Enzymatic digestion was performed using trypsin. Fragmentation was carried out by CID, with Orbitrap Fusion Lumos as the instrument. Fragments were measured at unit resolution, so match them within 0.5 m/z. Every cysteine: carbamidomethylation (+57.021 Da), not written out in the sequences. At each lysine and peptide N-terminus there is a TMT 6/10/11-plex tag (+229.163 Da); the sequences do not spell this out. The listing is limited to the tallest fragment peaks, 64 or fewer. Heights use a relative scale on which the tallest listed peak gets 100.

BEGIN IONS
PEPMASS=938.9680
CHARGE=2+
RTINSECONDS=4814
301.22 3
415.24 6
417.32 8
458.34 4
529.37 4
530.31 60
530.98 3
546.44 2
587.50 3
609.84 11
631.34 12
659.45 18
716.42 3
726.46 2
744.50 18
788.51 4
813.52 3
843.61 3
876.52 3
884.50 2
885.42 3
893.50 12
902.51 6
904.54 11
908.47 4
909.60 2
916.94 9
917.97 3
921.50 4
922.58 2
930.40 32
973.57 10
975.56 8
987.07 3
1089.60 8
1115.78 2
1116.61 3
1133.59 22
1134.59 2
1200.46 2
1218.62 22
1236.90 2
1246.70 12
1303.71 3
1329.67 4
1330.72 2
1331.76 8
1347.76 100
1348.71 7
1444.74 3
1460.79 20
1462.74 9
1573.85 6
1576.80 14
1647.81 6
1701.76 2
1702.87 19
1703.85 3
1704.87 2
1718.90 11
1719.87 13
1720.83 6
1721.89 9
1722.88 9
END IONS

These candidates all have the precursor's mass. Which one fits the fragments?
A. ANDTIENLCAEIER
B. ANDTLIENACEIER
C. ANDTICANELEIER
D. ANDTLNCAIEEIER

C, that is, ANDTICANELEIER.

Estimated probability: 99%
Marked peaks:
mz,ion
301.22,b1
415.24,b2
417.32,y3
529.37,y4-NH3
530.31,b3
546.44,y4
631.34,b4
659.45,y5
716.42,a5
726.46,b5-H2O
744.50,b5
788.51,y6
876.52,a6
884.50,y7-H2O
885.42,y7-NH3
902.51,y7
904.54,b6
930.40,precursor-H2O^2
973.57,y8
975.56,b7
1089.60,b8
1116.61,y9-NH3
1133.59,y9
1134.59,y9+i
1218.62,b9
1246.70,y10
1303.71,a10
1329.67,y11-H2O
1331.76,b10
1347.76,y11
1348.71,y11+i
1444.74,y12-H2O
1460.79,b11
1462.74,y12
1573.85,b12
1576.80,y13
1702.87,b13
1703.85,b13+i